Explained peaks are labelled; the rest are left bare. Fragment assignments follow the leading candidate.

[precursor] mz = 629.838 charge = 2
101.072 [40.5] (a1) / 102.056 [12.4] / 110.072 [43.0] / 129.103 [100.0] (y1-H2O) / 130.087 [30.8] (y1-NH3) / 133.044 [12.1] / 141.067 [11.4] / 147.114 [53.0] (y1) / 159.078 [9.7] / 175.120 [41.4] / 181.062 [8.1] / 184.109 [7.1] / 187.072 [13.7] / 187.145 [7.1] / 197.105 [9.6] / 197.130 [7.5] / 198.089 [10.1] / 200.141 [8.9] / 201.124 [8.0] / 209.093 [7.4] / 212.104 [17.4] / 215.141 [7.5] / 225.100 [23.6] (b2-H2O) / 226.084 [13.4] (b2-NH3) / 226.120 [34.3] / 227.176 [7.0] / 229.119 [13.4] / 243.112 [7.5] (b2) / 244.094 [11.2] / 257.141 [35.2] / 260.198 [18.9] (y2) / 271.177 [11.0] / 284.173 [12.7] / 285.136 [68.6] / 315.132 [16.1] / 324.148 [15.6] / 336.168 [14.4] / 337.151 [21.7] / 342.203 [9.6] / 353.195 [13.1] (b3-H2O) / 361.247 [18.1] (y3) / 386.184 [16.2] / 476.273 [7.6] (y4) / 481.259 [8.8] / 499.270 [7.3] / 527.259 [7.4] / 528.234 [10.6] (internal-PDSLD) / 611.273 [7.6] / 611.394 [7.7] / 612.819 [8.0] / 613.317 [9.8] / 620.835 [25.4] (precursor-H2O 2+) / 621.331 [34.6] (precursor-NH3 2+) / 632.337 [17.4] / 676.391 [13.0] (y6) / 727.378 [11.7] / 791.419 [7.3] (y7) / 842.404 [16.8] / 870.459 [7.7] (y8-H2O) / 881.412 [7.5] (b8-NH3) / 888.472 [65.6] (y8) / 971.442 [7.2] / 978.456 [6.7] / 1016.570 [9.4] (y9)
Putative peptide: QNKPDSLDTLK (0.99)
Modified residues: none
Monoisotopic mass: 1257.6565 Da
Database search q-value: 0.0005
From protein: Small ribosomal subunit protein uS4m (CAALFM_CR04140WA, Q5A6Q6)
Position in protein: 202-212
Taxon: Candida albicans

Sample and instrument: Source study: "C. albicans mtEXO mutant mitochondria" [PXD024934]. This sample is of Candida albicans origin. Recorded for this sample: material: isolated mitochondria; extract: FASP trypsin digest. The protein sample was treated with trypsin for digestion. The instrument was LTQ Orbitrap Elite, and the fragmentation method was HCD.